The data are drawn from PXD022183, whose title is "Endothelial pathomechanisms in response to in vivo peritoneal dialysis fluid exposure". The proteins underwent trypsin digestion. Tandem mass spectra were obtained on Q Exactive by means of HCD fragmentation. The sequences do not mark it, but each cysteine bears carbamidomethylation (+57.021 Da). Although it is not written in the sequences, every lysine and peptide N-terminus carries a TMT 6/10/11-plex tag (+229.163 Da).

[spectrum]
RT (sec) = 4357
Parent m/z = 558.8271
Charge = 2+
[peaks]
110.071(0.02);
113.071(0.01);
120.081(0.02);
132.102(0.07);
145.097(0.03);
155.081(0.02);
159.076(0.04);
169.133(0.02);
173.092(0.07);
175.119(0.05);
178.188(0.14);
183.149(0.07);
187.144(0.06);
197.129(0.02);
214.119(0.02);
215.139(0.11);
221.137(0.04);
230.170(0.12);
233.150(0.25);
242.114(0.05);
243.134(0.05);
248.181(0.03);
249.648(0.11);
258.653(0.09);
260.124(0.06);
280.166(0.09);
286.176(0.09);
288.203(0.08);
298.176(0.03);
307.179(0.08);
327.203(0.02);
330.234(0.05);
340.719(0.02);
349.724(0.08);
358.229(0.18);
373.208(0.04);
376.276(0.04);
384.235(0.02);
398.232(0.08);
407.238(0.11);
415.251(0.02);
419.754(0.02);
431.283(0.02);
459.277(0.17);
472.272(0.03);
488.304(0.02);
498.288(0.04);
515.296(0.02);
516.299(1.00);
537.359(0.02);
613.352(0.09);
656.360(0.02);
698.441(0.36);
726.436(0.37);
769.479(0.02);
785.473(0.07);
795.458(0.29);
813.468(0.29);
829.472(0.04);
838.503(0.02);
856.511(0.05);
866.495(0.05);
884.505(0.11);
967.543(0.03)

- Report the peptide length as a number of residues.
  9 residues.

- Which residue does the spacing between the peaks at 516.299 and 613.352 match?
  The peaks are 97.053 apart, matching proline (P) with residue mass 97.053.

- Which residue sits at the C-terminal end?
  Leucine or isoleucine, i.e. L/I.

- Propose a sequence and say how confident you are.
  - QTGPISATL, probability 99%

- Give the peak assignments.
  b3 = 516.299; b5 = 726.436; a5 = 698.441; b6 = 813.468; b6-H2O = 795.458; y2 = 233.150; b1 = 358.229; b2 = 459.277; tag ion = 230.170; y2-H2O = 215.139; b7 = 884.505; internal PIS-H2O = 280.166; b4 = 613.352; y3-H2O = 286.176; y1 = 132.102; a6 = 785.473; internal AT = 173.092; internal SAT = 260.124; internal SAT-H2O = 242.114; a7 = 856.511; b7-H2O = 866.495; a1 = 330.234; b3-H2O = 498.288; y4-H2O = 373.208; internal TG = 159.076; b8-H2O = 967.543; internal AT-CO = 145.097; internal PIS = 298.176; internal GP = 155.081; a2 = 431.283; a3 = 488.304

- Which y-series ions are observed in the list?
  y1 and y2.